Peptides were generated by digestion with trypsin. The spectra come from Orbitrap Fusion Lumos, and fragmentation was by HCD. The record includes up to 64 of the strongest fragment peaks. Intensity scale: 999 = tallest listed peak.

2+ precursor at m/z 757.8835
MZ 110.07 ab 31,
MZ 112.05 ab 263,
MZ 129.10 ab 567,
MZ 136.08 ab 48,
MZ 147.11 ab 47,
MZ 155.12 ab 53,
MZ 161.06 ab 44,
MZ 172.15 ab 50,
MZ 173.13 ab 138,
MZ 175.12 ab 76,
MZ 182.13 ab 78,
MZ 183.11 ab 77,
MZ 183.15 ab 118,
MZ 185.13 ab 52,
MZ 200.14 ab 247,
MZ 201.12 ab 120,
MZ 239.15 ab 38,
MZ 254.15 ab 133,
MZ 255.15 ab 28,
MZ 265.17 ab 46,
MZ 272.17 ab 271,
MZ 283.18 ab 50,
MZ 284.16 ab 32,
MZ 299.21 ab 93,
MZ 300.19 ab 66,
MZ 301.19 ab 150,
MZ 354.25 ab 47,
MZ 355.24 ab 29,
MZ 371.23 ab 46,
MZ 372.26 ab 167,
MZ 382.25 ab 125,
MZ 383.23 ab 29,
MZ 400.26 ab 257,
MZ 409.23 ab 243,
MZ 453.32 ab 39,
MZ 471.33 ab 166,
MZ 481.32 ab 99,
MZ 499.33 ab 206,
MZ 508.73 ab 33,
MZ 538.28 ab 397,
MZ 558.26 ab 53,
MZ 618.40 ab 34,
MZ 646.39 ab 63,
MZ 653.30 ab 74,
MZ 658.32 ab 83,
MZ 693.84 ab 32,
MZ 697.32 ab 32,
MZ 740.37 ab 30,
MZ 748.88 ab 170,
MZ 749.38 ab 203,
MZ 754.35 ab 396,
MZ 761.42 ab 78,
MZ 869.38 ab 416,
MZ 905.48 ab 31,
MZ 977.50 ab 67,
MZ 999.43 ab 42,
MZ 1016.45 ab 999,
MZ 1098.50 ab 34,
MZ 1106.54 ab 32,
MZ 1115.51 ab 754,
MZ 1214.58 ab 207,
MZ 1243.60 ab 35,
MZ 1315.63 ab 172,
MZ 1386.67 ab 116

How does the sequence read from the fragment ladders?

The precursor at m/z 757.8835, charge 2+, has a neutral mass of 1513.752 Da.

y series, read from the C-terminus, starting from water plus a proton (19.018):
y1 175.12: +156.10 = R
y2 272.17: +97.05 = P
y3 409.23: +137.06 = H
y4 538.28: +129.05 = E
y5 653.30: +115.02 = D
y6 754.35: +101.05 = T
y7 869.38: +115.03 = D
y8 1016.45: +147.07 = F
y9 1115.51: +99.06 = V
y10 1214.58: +99.07 = V
y11 1315.63: +101.05 = T
y12 1386.67: +71.04 = A
From the last y ion to the whole peptide (MH+): 128.09 = K

Starting from a proton (1.007), the b series reads from the N-terminus:
b2 200.14: +199.13 = a gap that fits A + K (order open)
b3 301.19: +101.05 = T
b4 400.26: +99.07 = V
b5 499.33: +99.07 = V
b6 646.39: +147.06 = F
b7 761.42: +115.03 = D
b9 977.50: +216.08 = a gap that fits D + T, or E + S (order open)
b10 1106.54: +129.04 = E
b11 1243.60: +137.06 = H
Taking water and the last b ion from MH+ leaves 253.15 = a gap that fits P + R (order open)

Result: KATVVFDTDEHPR, 1513.753 Da (calculated).

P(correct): 0.99
Annotation: {"y1": 175.12, "y2": 272.17, "y3": 409.23, "y4": 538.28, "y5": 653.30, "y6": 754.35, "y7": 869.38, "y8": 1016.45, "y8++": 508.73, "y9": 1115.51, "y9++": 558.26, "y10": 1214.58, "y11": 1315.63, "y11++": 658.32, "y12": 1386.67, "y12++": 693.84, "b2": 200.14, "b3": 301.19, "b4": 400.26, "b5": 499.33, "b6": 646.39, "b7": 761.42, "b9": 977.50, "b10": 1106.54, "b11": 1243.60, "y2-NH3": 255.15, "y8-NH3": 999.43, "y9-NH3": 1098.50, "b2-H2O": 182.13, "b2-NH3": 183.11, "b3-H2O": 283.18, "b3-NH3": 284.16, "b4-H2O": 382.25, "b4-NH3": 383.23, "b5-H2O": 481.32, "a2": 172.15, "a4": 372.26, "a5": 471.33, "a6": 618.40, "precursor-H2O++": 748.88, "precursor-NH3++": 749.38, "internal TV-CO": 173.13, "internal TV": 201.12, "internal TVV": 300.19, "internal ATVV": 371.23, "imm(H)": 110.07}